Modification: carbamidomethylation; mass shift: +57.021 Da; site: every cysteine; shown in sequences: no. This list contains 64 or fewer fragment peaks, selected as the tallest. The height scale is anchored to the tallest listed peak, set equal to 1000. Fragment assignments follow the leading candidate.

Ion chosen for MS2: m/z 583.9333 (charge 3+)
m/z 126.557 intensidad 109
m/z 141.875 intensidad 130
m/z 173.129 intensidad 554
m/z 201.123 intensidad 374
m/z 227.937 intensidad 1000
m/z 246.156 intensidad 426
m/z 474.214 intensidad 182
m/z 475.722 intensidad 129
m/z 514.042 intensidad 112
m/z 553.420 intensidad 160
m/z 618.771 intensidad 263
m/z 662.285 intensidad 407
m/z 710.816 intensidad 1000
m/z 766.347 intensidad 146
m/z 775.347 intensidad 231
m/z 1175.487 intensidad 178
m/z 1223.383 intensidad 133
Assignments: 246.156 (y2) | 618.771 (y12^2) | 662.285 (y13^2) | 710.816 (y14^2) | 474.214 (y14^3) | 775.347 (y15^2) | 201.123 (b2) | 173.129 (a2)
Peptide: SLEPSSGSCAARGEDAR
How sure: 90%
Modifications: only the fixed ones
Formula: C67H112N24O29S
Calculated mass: 1748.7748 Da
Precursor mass error: +1.9 ppm
Matched intensity: 62%
Protein match: Thioredoxin domain-containing protein 15 (Txndc15, G5BQ20)
Protein positions: 95-111
Taxon: Heterocephalus glaber
Observed mass: 1748.778 Da
Order not fixed by the main ion series: S1-L2, S6-D15, A16-R17

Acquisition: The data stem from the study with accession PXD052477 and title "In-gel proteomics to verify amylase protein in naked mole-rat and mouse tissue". Organisms in this study: Mus musculus and Heterocephalus glaber. Proteolytic enzyme: trypsin. Spectra were recorded on Orbitrap Exploris 480 using HCD fragmentation.